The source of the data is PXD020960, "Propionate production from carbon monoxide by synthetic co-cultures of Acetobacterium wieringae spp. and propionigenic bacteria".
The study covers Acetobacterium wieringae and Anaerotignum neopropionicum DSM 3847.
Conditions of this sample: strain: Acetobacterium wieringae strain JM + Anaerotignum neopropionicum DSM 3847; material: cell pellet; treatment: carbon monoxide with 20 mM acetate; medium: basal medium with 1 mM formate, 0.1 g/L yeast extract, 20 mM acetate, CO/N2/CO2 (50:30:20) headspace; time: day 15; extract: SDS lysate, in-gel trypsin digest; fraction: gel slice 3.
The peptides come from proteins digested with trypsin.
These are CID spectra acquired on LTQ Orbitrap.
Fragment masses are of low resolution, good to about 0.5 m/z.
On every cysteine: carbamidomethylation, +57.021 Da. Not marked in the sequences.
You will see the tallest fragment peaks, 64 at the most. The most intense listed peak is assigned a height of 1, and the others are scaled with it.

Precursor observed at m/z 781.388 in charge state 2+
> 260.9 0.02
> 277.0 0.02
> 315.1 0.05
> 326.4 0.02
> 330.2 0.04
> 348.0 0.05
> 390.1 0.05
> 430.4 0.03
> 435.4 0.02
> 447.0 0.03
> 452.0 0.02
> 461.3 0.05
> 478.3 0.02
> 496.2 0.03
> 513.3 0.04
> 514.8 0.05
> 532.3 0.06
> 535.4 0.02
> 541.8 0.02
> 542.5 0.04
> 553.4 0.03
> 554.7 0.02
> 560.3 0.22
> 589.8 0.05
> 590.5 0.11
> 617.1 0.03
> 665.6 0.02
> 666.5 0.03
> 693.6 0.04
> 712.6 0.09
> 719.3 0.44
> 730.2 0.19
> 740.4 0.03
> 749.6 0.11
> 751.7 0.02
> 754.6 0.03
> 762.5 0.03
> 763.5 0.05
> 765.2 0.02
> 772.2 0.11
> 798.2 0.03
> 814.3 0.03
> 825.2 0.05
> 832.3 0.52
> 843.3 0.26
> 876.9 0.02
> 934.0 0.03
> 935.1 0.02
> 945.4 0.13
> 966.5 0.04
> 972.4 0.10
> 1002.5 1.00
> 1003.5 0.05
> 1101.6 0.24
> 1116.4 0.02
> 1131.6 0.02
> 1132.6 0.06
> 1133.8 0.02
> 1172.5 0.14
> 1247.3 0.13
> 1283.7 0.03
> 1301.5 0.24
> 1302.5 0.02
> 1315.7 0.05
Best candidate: LM[Oxidation]EAVGLIECDPAK
Confidence: 99%
Intensity explained: 77%
Protein's organism: Anaerotignum neopropionicum
Observed mass: 1560.761 Da
Order not fixed by the main ion series: L1-M2, P12-K14
Fragment annotation: 1002.5 [y9], 832.3 [y7], 719.3 [y6], 843.3 [b8], 1101.6 [y10], 1301.5 [y12], 560.3 [b5], 730.2 [b7], 1172.5 [y11], 945.4 [y8], 1247.3 [b11], 590.5 [y5], 772.2 [precursor-H2O^2+], 972.4 [b9], 532.3 [a5], 1132.6 [b10], 1003.5 [y9 M+1], 390.1 [b3], 825.2 [b8-H2O], 315.1 [y3], 461.3 [b4], 814.3 [y7-H2O], 1283.7 [y12-H2O], 617.1 [b6], 1133.8 [b10 M+1], 1302.5 [y12 M+1], 260.9 [b2]